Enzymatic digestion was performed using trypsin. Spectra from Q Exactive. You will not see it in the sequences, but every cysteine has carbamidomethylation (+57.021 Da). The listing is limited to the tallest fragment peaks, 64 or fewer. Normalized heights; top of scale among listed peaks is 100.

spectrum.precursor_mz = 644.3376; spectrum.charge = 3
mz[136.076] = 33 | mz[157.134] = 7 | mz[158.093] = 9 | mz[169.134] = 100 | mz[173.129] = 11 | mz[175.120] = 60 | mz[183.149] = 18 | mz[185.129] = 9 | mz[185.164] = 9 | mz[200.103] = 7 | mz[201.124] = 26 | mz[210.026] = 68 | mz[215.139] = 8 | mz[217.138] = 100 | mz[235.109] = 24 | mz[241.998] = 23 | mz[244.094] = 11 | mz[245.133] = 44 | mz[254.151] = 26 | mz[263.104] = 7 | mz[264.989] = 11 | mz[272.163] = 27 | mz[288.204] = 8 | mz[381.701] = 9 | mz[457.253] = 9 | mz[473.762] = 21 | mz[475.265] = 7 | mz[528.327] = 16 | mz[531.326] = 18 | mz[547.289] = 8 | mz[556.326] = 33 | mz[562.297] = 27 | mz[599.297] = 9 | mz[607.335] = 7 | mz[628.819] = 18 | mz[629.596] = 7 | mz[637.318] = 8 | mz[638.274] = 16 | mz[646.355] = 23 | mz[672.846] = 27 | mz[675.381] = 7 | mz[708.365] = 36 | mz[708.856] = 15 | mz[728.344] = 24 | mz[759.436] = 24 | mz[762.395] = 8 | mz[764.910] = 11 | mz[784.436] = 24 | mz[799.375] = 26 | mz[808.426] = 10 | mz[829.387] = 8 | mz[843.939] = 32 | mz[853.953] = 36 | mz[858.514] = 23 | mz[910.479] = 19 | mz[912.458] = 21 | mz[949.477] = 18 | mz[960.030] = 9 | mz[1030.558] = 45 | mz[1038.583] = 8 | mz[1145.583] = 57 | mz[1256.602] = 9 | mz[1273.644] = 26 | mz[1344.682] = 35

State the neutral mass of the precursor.
Neutral mass = 3 × (m/z − 1.00728) = 1929.991 Da.

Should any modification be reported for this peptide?
No, there is none to report.

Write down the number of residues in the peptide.
Residues: 18.

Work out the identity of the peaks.
m/z 217.14: a2
m/z 175.12: y1
m/z 1145.58: y10
m/z 1030.56: y9
m/z 245.13: b2
m/z 708.37: y13^2
m/z 1344.68: y12
m/z 843.94: y16^2
m/z 672.85: y12^2
m/z 272.16: int. ASL
m/z 1273.64: y11
m/z 254.15: int. ASL-H2O
m/z 201.12: int. SL
m/z 759.44: y6
m/z 646.36: y5
m/z 858.51: y7
m/z 628.82: y11-NH3^2
m/z 531.33: y4
m/z 173.13: int. SL-CO
m/z 764.91: y14^2
m/z 244.09: int. QD
m/z 808.43: y15^2
m/z 1256.60: y11-NH3
m/z 185.13: int. LA
m/z 158.09: y1-NH3
m/z 288.20: y2
m/z 637.32: y11^2
m/z 157.13: int. LA-CO
m/z 200.10: int. AQ

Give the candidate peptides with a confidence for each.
{"LMASLAAQDGDVIDDKLR": "high, 99%"}

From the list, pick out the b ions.
b2.

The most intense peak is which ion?
m/z 217.138 is assigned as a2, that is, the first 2 residues (LM), charge 1+, minus CO.

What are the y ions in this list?
y1, y2, y4, y5, y6, y7, y9, y10, y11, y12, y13, y14, y15 and y16.

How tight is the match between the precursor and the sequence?
+4.1 ppm, based on a calculated m/z of 644.3349.